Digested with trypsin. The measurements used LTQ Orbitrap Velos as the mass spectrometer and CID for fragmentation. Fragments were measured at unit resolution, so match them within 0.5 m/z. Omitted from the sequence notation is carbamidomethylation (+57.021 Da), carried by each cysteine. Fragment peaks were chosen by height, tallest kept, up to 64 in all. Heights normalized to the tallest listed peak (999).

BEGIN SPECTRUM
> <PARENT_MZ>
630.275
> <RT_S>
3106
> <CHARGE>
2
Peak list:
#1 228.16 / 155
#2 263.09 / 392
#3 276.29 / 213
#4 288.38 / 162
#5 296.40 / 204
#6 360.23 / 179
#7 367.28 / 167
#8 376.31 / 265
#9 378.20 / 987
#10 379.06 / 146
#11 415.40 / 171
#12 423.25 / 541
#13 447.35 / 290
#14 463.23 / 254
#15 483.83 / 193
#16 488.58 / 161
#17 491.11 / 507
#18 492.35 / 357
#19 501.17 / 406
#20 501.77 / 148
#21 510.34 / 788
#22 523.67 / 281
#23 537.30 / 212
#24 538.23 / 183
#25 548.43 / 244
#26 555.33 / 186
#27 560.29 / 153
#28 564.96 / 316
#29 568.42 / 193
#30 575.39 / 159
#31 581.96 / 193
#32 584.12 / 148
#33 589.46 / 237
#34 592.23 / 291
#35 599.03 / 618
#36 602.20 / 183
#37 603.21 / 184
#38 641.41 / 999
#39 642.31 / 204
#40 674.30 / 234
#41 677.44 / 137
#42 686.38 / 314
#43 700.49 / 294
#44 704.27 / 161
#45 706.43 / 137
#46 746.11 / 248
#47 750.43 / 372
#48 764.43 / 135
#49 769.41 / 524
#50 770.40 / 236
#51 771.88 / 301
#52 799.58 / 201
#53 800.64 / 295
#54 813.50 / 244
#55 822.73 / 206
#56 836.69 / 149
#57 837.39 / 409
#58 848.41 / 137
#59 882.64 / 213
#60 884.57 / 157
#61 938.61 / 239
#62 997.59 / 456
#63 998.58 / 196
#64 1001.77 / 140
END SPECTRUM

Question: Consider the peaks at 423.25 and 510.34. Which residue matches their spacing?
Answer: Measured gap 87.09 versus residue mass 87.03: a match to serine (S).

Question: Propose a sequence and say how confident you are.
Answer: DM[+15.9949]DLQMSFTR, probability 0.99

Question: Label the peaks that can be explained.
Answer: 276.29 (y2) | 423.25 (y3) | 510.34 (y4) | 641.41 (y5) | 769.41 (y6) | 882.64 (y7) | 997.59 (y8) | 263.09 (b2) | 378.20 (b3) | 491.11 (b4) | 750.43 (b6) | 837.39 (b7) | 360.23 (b3-H2O) | 463.23 (a4) | 379.06 (b3 isotope) | 642.31 (y5 isotope) | 770.40 (y6 isotope) | 998.58 (y8 isotope)